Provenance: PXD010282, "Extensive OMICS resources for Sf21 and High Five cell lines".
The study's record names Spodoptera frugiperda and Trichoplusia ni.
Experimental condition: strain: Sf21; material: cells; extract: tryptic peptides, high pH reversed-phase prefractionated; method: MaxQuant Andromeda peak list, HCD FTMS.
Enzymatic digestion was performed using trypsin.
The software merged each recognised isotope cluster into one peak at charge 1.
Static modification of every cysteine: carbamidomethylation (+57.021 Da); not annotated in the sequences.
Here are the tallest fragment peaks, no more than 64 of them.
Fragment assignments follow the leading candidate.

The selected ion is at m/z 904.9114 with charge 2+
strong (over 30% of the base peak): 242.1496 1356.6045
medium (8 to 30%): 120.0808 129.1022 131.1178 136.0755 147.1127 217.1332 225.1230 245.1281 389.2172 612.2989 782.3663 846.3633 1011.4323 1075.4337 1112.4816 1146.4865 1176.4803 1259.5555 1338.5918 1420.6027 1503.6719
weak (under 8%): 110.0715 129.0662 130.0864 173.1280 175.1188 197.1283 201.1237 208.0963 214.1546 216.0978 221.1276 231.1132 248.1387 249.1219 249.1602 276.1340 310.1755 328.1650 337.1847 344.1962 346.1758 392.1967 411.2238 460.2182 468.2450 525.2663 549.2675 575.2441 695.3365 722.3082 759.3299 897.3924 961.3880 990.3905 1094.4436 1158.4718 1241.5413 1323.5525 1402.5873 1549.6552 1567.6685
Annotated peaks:
| m/z | ion |
|---|---|
| 147.1127 | y1 +K |
| 310.1755 | y2 +Y |
| 411.2238 | y3 +T |
| 468.2450 | y4 +G |
| 525.2663 | y5 +G |
| 612.2989 | y6 +S |
| 759.3299 | y7 +M[Oxidation] |
| 846.3633 | y8 +S |
| 961.3880 | y9 +D |
| 1075.4337 | y10 +N |
| 1176.4803 | y11 +T |
| 1323.5525 | y12 +F |
| 1420.6027 | y13 +P |
| 1567.6685 | y14 +F |
| 242.1496 | b2 +IQ |
| 389.2172 | b3 +F |
| 129.1022 | y1-H2O |
| 130.0864 | y1-NH3 |
| 695.3365 | y7-CH4SO |
| 782.3663 | y8-CH4SO |
| 897.3924 | y9-CH4SO |
| 1011.4323 | y10-CH4SO |
| 1112.4816 | y11-CH4SO |
| 1158.4718 | y11-H2O |
| 1259.5555 | y12-CH4SO |
| 1356.6045 | y13-CH4SO |
| 1402.5873 | y13-H2O |
| 1503.6719 | y14-CH4SO |
| 1549.6552 | y14-H2O |
| 225.1230 | b2-NH3 |
| 214.1546 | a2 |
| 216.0978 | int(TN) |
| 217.1332 | int(FP-CO) |
| 221.1276 | int(FT-CO) |
| 231.1132 | int(FT-H2O) |
| 245.1281 | int(FP) |
| 248.1387 | int(QF-CO) |
| 249.1219 | int(FT) |
| 276.1340 | int(QF) |
| 328.1650 | int(PFT-H2O) |
| 346.1758 | int(PFT) |
| 392.1967 | int(FPF) |
| 460.2182 | int(PFTN) |
| 575.2441 | int(PFTND) |
| 120.0808 | imm. F |
| 136.0755 | imm. Y |
Top candidate: IQFPFTNDSM[Oxidation]SGGTYK (firm, 99%)
Molecular formula: C80H117N19O27S; Calculated monoisotopic mass: 1807.8087 Da; Precursor mass error: -0.3 ppm; Share of listed intensity explained: 85%; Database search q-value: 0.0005; Protein's organism: Spodoptera frugiperda